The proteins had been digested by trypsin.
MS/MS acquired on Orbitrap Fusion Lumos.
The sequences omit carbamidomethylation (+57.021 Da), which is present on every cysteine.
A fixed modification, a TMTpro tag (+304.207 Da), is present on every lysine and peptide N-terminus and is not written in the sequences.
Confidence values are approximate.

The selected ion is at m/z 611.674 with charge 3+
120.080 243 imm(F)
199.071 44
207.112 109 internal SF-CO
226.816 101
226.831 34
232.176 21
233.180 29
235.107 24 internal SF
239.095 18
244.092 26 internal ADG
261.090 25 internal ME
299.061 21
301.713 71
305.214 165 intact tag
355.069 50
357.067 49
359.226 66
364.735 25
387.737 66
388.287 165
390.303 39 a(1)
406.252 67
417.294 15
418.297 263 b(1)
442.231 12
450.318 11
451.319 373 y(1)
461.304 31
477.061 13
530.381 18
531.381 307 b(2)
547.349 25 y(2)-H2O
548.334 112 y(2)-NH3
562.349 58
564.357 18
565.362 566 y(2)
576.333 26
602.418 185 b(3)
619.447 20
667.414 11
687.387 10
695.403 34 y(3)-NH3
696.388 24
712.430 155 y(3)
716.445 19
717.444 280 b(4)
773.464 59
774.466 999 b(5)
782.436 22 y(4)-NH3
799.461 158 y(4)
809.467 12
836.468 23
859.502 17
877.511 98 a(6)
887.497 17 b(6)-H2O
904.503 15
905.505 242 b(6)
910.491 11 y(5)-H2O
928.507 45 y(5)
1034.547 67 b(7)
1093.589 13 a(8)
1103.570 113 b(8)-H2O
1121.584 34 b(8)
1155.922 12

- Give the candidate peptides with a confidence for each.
  - LLADGMESFNK (confidence 99%)

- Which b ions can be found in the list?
  b1, b2, b3, b4, b5, b6, b7 and b8.

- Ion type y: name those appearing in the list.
  y1, y2, y3, y4 and y5.

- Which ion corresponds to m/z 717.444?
  The m/z 717.444 peak is b(4), meaning the first 4 residues (LLAD), charge 1+.

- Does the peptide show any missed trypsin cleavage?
  None present.